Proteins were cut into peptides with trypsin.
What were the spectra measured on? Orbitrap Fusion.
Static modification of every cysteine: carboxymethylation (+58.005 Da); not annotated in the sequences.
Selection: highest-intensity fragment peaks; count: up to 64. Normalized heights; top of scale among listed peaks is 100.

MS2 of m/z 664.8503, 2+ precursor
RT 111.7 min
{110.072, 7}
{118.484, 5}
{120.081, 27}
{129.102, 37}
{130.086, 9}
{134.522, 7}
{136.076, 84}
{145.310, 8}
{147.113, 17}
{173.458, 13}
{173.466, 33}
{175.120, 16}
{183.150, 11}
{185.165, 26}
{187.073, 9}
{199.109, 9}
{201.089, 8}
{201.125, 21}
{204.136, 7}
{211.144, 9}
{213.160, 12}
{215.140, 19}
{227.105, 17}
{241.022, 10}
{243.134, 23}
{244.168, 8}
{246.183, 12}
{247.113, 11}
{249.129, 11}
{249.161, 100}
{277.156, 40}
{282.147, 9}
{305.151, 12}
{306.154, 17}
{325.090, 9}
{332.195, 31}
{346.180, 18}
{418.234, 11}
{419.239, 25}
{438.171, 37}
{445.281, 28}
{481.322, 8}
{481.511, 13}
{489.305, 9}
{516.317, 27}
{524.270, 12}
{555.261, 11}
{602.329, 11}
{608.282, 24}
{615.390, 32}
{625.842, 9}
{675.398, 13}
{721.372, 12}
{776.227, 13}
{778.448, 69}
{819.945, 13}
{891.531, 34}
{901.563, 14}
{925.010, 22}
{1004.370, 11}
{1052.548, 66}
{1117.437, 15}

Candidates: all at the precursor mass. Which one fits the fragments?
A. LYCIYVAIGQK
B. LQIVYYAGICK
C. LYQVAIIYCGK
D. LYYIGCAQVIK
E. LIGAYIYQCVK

(A)

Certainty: 0.99
Peak annotations: 147.11: y1, 332.20: y3, 445.28: y4, 516.32: y5, 615.39: y6, 778.45: y7, 891.53: y8, 1052.55: y9, 277.16: b2, 438.17: b3, 129.10: y1-H2O, 130.09: y1-NH3, 249.16: a2, 136.08: imm Y